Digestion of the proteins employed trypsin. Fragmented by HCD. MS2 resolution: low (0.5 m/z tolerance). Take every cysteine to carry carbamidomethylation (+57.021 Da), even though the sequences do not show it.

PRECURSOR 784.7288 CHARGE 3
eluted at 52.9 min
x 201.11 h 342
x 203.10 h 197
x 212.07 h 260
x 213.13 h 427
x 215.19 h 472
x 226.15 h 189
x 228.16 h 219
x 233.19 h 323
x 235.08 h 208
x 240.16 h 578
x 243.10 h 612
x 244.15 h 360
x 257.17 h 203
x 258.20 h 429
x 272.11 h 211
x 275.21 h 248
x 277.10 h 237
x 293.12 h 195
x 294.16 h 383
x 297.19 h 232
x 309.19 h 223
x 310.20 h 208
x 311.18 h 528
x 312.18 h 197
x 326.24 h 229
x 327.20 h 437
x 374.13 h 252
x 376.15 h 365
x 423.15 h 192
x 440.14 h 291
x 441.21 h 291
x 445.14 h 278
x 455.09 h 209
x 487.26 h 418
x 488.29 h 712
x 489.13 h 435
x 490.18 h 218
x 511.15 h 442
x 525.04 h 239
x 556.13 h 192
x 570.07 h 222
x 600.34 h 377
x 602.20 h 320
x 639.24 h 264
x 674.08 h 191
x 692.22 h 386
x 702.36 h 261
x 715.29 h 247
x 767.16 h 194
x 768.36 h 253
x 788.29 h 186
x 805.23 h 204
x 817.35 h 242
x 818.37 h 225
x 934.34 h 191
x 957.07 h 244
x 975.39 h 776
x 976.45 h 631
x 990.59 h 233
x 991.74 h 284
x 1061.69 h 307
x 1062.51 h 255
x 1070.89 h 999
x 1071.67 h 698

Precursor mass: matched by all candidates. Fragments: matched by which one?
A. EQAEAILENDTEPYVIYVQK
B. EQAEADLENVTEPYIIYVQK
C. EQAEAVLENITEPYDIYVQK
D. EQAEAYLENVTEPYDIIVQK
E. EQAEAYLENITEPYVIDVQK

EQAEAYLENVTEPYDIIVQK (D). The b and y ion matches total 4 for A, 3 for B, 3 for C, 13 for D and 8 for E.

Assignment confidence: 99%
Ion assignments: 258.20 (b2), 275.21 (y2), 374.13 (y3), 440.14 (b4-H2O), 487.26 (y4), 488.29 (y8^2), 511.15 (b5-H2O), 600.34 (y5), 692.22 (b6), 715.29 (y6), 788.29 (b7-NH3), 805.23 (b7), 934.34 (b8), 975.39 (y8)